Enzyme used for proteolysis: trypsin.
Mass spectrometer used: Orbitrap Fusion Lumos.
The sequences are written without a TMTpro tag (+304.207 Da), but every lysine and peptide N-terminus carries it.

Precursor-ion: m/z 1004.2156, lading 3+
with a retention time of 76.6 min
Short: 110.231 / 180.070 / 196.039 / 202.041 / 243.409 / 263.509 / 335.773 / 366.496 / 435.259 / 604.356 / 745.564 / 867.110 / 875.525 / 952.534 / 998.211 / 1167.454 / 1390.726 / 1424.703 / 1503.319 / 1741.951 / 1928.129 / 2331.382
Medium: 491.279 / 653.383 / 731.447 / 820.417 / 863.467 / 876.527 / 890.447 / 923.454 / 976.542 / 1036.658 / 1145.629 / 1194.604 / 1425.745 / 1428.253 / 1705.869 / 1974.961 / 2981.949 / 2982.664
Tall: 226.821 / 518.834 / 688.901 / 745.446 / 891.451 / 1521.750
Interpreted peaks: 745.446 (b9++); 1521.750 (y14); 688.901 (b8++); 518.834 (b4++); 653.383 (b7++); 1974.961 (y19); 923.454 (y8); 1705.869 (y16); 491.279 (b2); 1194.604 (y11); 1036.658 (b4); 1424.703 (y13); 998.211 (parent-H2O+++); 604.356 (b3); 952.534 (b13++)
Interpretation: GELKPGDALPTESALQTEFGVSR [0.90]
Calculated monoisotopic mass: 3009.6268 Da
Precursor error: -0.6 ppm
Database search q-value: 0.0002
Neutral mass: 3009.625 Da
Order not shown by the fragments: G1-E2, P5-D7, T11-E12, A14-L15, Q16-R23